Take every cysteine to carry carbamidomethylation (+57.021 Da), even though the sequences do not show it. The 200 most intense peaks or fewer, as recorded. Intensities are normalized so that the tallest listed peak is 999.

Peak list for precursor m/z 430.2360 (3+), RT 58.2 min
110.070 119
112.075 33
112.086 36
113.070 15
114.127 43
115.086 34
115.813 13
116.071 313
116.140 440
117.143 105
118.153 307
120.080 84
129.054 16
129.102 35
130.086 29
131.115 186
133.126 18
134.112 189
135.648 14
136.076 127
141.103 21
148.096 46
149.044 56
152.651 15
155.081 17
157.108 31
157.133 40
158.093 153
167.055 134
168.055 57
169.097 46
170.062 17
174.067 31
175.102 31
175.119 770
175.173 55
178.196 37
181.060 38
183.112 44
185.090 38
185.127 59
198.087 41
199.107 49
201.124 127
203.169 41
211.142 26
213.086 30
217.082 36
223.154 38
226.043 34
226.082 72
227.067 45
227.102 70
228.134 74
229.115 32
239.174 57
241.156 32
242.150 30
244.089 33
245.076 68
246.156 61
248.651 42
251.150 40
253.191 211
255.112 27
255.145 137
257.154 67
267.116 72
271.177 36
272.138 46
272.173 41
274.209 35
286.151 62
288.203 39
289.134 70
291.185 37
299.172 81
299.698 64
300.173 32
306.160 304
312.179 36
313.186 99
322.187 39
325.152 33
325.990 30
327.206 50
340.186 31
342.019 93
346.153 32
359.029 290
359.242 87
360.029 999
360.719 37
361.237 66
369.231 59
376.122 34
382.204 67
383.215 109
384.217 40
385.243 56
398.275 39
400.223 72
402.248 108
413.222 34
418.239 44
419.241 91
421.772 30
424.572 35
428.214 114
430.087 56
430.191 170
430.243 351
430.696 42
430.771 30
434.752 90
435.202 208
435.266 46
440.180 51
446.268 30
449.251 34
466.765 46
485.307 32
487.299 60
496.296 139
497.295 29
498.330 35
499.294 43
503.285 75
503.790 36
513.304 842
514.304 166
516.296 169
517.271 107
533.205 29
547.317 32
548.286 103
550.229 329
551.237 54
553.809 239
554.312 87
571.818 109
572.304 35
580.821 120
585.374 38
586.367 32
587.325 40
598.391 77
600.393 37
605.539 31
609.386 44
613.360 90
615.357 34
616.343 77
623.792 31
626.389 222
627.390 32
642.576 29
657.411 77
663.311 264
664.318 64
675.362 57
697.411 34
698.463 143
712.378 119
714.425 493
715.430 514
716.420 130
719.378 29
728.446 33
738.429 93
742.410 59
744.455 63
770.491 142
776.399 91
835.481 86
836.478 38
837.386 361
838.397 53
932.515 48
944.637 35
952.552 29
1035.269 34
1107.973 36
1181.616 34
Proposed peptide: LK(me2)QDILDEMR
Conf.: 0.85
Other candidates: another sequence or form (prob. 0.15)
PTMs: dimethylation on K2; Theoretical neutral mass: 1287.6857 Da; Intensity explained: 25%; Cleavages seen: 7 of 9; Protein match: Protein enabled homolog (Enah, Q03173); Species: Mus musculus; Precursor neutral mass: 1287.686 Da
Marked peaks:
ion	m/z
b4+	513.304
y1+	175.119
y4+	550.229
y2+	306.160
y5+	663.311
b5+	626.389
b2-NH3+	253.191
y3+	435.202
b4+ iso1	514.304
y1-NH3+	158.093
b7-NH3++	419.241
y6+	776.399
a5+	598.391
y2-NH3+	289.134
b4++	257.154
b6-H2O++	361.237
y5+ iso1	664.318
y4+ iso1	551.237
b3+	398.275
imm. R-NH3	112.086
a4+	485.307
b5+ iso1	627.390
y1-H2O+	157.108
y4-NH3+	533.205

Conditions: The material is from Mus musculus. The study asks which neuronal proteins are proteolytically processed during glutamate-induced excitotoxicity, using N-terminomics (TAILS) on cultured mouse cortical neurons. Untreated neurons and neurons treated with 100 µM glutamate, with or without 20 µM calpeptin, for 30 or 240 min were differentially dimethyl-labelled and combined 1:1, in three biological replicates. These runs appear to be fractions of a calpeptin plus glutamate, 240 min, replicate 3 mix. Recorded for this sample: strain: C57BL/6; material: primary cortical neurons (embryonic, 7 days in vitro); medium: neurobasal medium with B27; extract: N-terminal peptide enrichment (TAILS); fraction: fraction 1. Cleavage enzyme: trypsin. Instrument used: LTQ Orbitrap. Fragmentation used: HCD.